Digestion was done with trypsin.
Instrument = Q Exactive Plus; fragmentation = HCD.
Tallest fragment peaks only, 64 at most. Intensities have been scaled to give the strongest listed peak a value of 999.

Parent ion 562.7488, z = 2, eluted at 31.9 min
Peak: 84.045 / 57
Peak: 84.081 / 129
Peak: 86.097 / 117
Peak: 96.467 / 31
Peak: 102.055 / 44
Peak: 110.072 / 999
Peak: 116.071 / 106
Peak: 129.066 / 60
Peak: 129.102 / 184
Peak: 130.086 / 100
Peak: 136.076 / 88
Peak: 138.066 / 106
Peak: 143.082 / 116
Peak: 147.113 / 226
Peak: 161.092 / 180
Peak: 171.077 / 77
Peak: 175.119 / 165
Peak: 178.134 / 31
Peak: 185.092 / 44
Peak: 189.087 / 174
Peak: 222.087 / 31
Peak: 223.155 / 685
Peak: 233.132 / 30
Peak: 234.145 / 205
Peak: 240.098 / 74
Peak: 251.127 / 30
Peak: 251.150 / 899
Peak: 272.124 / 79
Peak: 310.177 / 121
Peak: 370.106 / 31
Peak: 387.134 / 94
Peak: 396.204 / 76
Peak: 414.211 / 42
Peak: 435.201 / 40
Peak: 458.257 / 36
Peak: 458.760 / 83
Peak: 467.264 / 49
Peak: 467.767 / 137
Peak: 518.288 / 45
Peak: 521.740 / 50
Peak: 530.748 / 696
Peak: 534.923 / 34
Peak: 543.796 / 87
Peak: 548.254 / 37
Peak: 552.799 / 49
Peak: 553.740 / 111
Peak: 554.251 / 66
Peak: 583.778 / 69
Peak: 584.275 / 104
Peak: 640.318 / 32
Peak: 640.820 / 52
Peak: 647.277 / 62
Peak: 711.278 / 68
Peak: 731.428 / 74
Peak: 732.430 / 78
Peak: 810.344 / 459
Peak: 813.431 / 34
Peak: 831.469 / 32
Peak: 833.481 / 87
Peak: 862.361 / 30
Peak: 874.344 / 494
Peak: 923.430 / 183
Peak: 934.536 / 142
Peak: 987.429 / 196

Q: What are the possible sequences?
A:
#1 HLYM[+15.9949]EMER (85%)
#2 HLYMEM[+15.9949]ER (10%)
Localization is not certain.

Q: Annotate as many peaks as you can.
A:
m/z 84.045: imm. E-H2O
m/z 86.097: imm. L/I
m/z 102.055: imm. E
m/z 110.072: imm. H
m/z 136.076: imm. Y
m/z 175.119: y(1)
m/z 223.155: a(2)
m/z 251.150: b(2)
m/z 272.124: b(4)-H2O 2+
m/z 396.204: b(3)-H2O
m/z 414.211: b(3)
m/z 435.201: y(3)
m/z 530.748: parent-CH4SO 2+
m/z 553.740: parent-H2O 2+
m/z 711.278: y(5)
m/z 810.344: y(6)-CH4SO
m/z 874.344: y(6)
m/z 923.430: y(7)-CH4SO
m/z 987.429: y(7)

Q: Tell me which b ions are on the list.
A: b2 and b3.

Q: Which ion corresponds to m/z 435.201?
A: For m/z 435.201, the assignment is y(3): the last 3 residues (MER), charge 1+.

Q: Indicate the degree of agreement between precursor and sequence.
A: The error is +3.6 ppm, given a calculated m/z of 562.7468.